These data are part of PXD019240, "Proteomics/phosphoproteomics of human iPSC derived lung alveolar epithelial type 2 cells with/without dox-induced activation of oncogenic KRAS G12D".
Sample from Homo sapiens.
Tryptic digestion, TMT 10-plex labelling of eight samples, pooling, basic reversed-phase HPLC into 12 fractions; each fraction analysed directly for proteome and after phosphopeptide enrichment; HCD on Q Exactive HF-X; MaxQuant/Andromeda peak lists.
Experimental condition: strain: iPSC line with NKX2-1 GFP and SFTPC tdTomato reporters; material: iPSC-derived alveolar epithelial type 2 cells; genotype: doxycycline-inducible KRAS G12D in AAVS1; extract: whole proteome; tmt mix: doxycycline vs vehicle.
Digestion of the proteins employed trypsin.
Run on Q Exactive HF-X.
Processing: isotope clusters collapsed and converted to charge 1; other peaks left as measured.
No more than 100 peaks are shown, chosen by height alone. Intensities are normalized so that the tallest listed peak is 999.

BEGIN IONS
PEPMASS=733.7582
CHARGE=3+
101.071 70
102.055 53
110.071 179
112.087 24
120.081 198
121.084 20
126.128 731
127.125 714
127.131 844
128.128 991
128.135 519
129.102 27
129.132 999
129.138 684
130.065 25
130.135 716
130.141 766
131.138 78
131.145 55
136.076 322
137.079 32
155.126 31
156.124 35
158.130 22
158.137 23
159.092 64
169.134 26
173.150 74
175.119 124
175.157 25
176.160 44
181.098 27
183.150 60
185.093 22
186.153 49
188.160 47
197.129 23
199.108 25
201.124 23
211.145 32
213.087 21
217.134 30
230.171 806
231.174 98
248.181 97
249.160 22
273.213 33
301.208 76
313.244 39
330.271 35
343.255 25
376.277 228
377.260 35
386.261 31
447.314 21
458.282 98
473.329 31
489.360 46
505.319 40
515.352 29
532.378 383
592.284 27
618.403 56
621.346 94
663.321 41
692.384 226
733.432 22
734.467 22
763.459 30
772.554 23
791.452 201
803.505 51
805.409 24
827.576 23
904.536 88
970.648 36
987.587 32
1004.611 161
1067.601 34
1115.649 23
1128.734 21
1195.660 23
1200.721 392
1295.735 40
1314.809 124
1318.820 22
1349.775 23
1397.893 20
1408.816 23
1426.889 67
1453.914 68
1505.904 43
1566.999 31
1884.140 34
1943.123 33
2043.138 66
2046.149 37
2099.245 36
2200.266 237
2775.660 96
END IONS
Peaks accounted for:
- 101.071: immonium Q
- 112.087: immonium R-NH3
- 120.081: immonium F
- 121.084: immonium F isotope
- 126.128: reporter ion
- 127.125: reporter ion
- 127.131: reporter ion
- 128.128: reporter ion
- 128.135: reporter ion
- 129.132: reporter ion
- 129.138: reporter ion
- 130.135: reporter ion
- 130.141: reporter ion
- 131.138: reporter ion
- 131.145: reporter ion
- 136.076: immonium Y
- 137.079: immonium Y isotope
- 175.119: y1
- 230.171: whole tag
- 231.174: whole tag isotope
- 458.282: b1
- 515.352: y2-NH3
- 532.378: y2
- 621.346: b2
- 692.384: b3
- 763.459: a4
- 791.452: b4
- 904.536: b5
- 987.587: y6-NH3
- 1004.611: y6
- 1067.601: b6
- 1115.649: y7-NH3
- 1195.660: b7
- 1295.735: y8
- 1408.816: y9
Possible peptides:
- (+229.16)-K(+100.02)YAVLYQPLFDK(+229.16)R 90%
Modified residues: a TMT 6/10/11-plex tag on the N-terminus, succinylation on K1 and a TMT 6/10/11-plex tag on K12
Monoisotopic mass: 2198.2505 Da
Precursor error: +1.0 ppm
Explained intensity: 75%
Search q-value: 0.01
Protein: Nucleosome assembly protein 1-like 1 (NAP1L1, P55209)
Organism: Homo sapiens
Measured neutral mass: 2198.253 Da
Order not shown by the fragments: P8-D11